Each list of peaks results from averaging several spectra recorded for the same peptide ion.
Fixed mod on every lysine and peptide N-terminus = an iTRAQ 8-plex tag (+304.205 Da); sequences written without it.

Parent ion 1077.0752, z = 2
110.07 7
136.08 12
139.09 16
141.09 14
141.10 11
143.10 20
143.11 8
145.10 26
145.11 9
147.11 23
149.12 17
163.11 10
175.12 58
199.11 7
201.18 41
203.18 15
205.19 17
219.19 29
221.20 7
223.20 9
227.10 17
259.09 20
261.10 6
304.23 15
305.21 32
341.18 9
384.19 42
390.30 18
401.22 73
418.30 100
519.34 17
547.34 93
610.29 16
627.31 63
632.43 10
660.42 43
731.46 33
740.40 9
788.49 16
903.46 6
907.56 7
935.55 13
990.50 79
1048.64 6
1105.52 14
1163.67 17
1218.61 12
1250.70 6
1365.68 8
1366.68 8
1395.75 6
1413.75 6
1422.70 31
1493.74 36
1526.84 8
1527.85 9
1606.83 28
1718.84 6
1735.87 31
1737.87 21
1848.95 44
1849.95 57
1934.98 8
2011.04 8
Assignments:
- 136.08: Imm-Y
- 175.12: y1
- 199.11: int PE-CO
- 227.10: int PE
- 305.21: whole tag
- 384.19: y3-NH3
- 390.30: a1
- 401.22: y3
- 418.30: b1
- 519.34: a2
- 547.34: b2
- 610.29: y5-NH3
- 627.31: y5
- 632.43: a3
- 660.42: b3
- 731.46: b4
- 740.40: y6
- 788.49: b5
- 903.46: y7
- 907.56: a6
- 935.55: b6
- 990.50: y8
- 1048.64: b7
- 1105.52: y9
- 1163.67: b8
- 1218.61: y10
- 1250.70: b9
- 1365.68: y11
- 1366.68: y11 isotope
- 1395.75: b10-H2O
- 1413.75: b10
- 1422.70: y12
- 1493.74: y13
- 1526.84: b11
- 1527.85: b11 isotope
- 1606.83: y14
- 1718.84: y15-NH3
- 1735.87: y15
Hits: {"LELAGFLDSYIPEPER": "near certain, 99%"}
Modified residues: only the fixed ones
Order not shown by the fragments: P12-E13, P14-E15

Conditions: Sample source (organism): Escherichia coli. MS/MS fragmentation: HCD.